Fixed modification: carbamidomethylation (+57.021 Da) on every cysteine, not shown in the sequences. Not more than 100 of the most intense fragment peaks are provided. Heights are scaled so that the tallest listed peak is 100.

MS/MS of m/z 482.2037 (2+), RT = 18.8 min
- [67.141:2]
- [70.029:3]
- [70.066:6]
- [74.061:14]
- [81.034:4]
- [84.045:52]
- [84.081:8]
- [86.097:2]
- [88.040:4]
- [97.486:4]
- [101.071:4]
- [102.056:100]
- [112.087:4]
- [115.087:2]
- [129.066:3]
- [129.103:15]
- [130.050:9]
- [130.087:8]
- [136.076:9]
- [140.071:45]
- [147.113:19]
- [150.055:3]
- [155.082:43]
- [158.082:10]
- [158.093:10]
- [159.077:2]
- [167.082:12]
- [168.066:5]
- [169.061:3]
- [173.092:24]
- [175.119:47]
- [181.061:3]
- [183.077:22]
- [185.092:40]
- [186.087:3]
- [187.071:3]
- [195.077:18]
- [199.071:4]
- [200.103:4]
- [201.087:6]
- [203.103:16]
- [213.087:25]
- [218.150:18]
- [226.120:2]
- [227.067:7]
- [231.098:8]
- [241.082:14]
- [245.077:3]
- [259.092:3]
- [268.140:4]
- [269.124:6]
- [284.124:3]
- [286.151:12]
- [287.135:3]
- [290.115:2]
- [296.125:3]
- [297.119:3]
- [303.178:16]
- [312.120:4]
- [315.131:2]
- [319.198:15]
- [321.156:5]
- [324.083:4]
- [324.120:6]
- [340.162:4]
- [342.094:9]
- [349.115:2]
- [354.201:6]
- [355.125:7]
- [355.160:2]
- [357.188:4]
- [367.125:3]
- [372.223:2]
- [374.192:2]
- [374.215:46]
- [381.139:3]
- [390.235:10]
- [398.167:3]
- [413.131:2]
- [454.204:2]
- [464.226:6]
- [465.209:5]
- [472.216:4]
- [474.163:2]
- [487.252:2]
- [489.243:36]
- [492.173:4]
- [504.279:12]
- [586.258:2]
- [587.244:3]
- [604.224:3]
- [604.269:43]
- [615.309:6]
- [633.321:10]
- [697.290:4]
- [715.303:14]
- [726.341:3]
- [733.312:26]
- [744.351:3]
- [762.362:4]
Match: ETEDDAQR, firm
Chemical formula: C36H58N12O19; Theoretical neutral mass: 962.3941 Da; Explained intensity: 46%; Bonds covered: 6 of 7; Cleavage: one end was not made by the enzyme; Stretches of unproven order: E1-T2
Peak assignments: 175.119 is y1; 303.178 is y2; 374.215 is y3; 489.243 is y4; 604.269 is y5; 733.312 is y6; 231.098 is b2; 158.093 is y1-NH3; 286.151 is y2-NH3; 357.188 is y3-NH3; 472.216 is y4-NH3; 586.258 is y5-H2O; 587.244 is y5-NH3; 715.303 is y6-H2O; 213.087 is b2-H2O; 102.056 is a1; 203.103 is a2; 315.131 is DAQ internal; 74.061 is imm(T); 84.045 is imm(E-H2O); 88.040 is imm(D); 101.071 is imm(Q); 112.087 is imm(R-NH3)

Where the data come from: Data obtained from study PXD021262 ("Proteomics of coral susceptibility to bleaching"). The study asks how coral proteomes relate to susceptibility to thermal bleaching. Colonies of Montipora capitata were split in half; one half was heated to 30°C to induce bleaching while the other stayed at ambient 25°C, and samples were taken before bleaching and at time points through recovery. Sample conditions: organism: Montipora capitata; material: coral tissue and skeletal matrix. The proteins had been digested by trypsin. The mass spectrometer used was Q Exactive, with HCD as the fragmentation method.